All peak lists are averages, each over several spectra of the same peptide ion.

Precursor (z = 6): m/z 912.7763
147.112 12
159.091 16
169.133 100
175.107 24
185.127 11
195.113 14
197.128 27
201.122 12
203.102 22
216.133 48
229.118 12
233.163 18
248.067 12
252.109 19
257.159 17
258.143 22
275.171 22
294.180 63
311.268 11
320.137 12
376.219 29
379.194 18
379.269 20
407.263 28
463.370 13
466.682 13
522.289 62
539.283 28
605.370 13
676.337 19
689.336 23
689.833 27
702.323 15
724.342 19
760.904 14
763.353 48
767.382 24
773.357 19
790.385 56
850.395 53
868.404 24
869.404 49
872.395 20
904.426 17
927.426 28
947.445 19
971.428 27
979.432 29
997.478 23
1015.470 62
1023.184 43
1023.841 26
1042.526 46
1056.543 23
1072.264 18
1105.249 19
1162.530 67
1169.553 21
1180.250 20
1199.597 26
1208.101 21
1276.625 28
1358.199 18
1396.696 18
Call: TTPPVLDSDGSFFLYSK[Oxidation]LTVDKSRWQQGNVFSC[Carbamidomethyl]SVMHEALHNHYTQK
Match probability: 0.90
Modified residues: oxidation on K17 and carbamidomethylation on C33
Elemental formula: C243H364N66O75S2
Monoisotopic mass: 5470.6139 Da
Explained intensity: 37%
Stretches of unproven order: P3-K22, S23-W25, Q26-F31, S32-M36, H37-L40
Matched peaks:
| m/z | ion |
|---|---|
| 147.112 | y1 |
| 159.091 | imm W |
| 175.107 | a2 |
| 203.102 | b2 |
| 257.159 | y2-H2O |
| 258.143 | y2-NH3 |
| 275.171 | y2 |
| 294.180 | PPV internal |
| 376.219 | y3 |
| 379.194 | b4-H2O |
| 407.263 | PPVL internal |
| 522.289 | PPVLD internal |
| 539.283 | y4 |
| 676.337 | y5 |
| 689.336 | y11^2 |
| 689.833 | y11^2+i |
| 773.357 | y6-NH3 |
| 790.385 | y6 |
| 872.395 | y22^3 |
| 927.426 | y7 |
| 971.428 | y16^2 |
| 1015.470 | y25^3 |

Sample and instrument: Precursor fragmentation: HCD.